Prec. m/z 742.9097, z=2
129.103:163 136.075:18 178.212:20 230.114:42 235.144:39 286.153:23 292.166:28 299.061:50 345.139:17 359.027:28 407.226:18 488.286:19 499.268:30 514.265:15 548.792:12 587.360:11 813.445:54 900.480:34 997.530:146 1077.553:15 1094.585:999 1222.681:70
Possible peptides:
#1 VYKPPSPEEVLAR (0.99)
Modified residues: none
Molecular formula: C68H109N17O20
Calculated monoisotopic mass: 1483.8035 Da
Mass error: +0.9 ppm
Bond coverage: 5 of 12
Protein: Bifunctional lysine-specific demethylase and histidyl-hydroxylase (LOC113505739, A0A7E5WU31)
Species: Trichoplusia ni
Measured neutral mass: 1483.805 Da
Order taken from the database: V1-Y2, P7-R13
Fragment assignments: 813.445: y7+, 407.226: y7++, 900.480: y8+, 997.530: y9+, 499.268: y9++, 1094.585: y10+, 1222.681: y11+, 488.286: b4+, 1077.553: y10-NH3+, 235.144: a2+, 292.166: internal YK, 136.075: imm. Y

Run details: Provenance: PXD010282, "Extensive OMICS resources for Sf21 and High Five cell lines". Species listed for the study: Spodoptera frugiperda and Trichoplusia ni. Conditions of this sample: strain: High Five; material: cells; extract: tryptic peptides, high pH reversed-phase prefractionated; method: MaxQuant Andromeda peak list, HCD FTMS. The protease used was trypsin. The peak lists were processed by MaxQuant, which moves fragments of known charge to their 1+ m/z.